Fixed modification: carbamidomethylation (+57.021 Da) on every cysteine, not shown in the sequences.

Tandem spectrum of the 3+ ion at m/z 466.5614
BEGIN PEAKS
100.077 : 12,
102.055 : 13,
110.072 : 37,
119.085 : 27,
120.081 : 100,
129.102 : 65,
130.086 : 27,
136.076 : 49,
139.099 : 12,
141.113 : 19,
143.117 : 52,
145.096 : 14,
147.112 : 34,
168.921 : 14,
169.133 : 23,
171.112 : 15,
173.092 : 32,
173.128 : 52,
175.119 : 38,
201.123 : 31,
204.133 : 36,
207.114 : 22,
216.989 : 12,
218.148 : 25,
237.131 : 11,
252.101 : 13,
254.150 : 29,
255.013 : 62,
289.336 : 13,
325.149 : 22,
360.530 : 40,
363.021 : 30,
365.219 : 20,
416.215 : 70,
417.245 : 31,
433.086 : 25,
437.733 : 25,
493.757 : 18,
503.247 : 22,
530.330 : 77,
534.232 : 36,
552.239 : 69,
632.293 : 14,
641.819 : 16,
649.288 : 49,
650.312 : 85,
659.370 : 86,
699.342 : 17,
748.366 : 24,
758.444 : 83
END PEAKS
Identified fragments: 120.081 = immonium F | 650.312 = y6 | 416.215 = y4 | 552.239 = b5 | 129.102 = y1-H2O | 649.288 = b6 | 110.072 = immonium H | 204.133 = y2 | 534.232 = b5-H2O | 147.112 = y1 | 130.086 = y1-NH3 | 748.366 = b7 | 503.247 = y5 | 325.149 = b6^2
Assignment: ADHLDPVFSPDGK
Posterior probability: 0.99
Other contenders: nothing close
Mass error: +0.1 ppm | Intensity explained: 39% | Bonds covered: 7 of 12 | Protein: Acylaminoacyl-peptidase (BATR1942_13940, A0ABM5M0R1) | Organism: Bacillus atrophaeus

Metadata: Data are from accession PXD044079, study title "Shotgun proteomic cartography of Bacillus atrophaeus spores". Species: Bacillus atrophaeus ATCC 9372. Experimental condition: strain: ATCC 9372; material: spores; extract: SDS-PAGE single band, trypsin digest. The digesting enzyme was trypsin. The mass spectrometer was Q Exactive HF.